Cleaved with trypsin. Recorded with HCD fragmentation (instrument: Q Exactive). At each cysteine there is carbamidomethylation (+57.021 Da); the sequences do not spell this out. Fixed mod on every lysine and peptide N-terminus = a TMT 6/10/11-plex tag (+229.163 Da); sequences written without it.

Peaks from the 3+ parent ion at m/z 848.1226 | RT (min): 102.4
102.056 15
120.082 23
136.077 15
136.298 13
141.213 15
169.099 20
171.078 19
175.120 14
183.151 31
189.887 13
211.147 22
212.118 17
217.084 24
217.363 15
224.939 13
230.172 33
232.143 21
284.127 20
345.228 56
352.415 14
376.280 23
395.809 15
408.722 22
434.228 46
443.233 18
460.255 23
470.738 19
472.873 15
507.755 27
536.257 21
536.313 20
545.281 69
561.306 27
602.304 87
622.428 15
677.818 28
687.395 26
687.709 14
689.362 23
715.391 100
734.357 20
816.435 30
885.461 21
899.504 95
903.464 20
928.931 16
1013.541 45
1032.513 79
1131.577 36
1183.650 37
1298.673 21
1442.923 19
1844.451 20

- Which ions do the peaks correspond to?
  175.12 y1, 232.14 y2, 345.23 y3, 460.26 y4, 561.31 y5, 689.36 y6, 899.50 y8, 1013.54 y9, 1183.65 y11, 1298.67 y12, 545.28 b3, 602.30 b4, 715.39 b5, 816.44 b6, 903.46 b7, 1032.51 b8, 1131.58 b9, 443.23 y4-NH3, 885.46 b7-H2O, 687.40 a5, 183.15 int(PI-CO), 211.15 int(PI), 217.08 int(SE), 102.06 imm E, 230.17 tag ion

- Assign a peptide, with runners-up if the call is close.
  EAN(+0.98)GITSEVLDGLNPIQTDLGR (high)

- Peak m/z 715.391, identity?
  That's b5 at m/z 715.391, in other words the first 5 residues (EANGI), charge 1+.

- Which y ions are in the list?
  y1, y2, y3, y4, y5, y6, y8, y9, y11 and y12.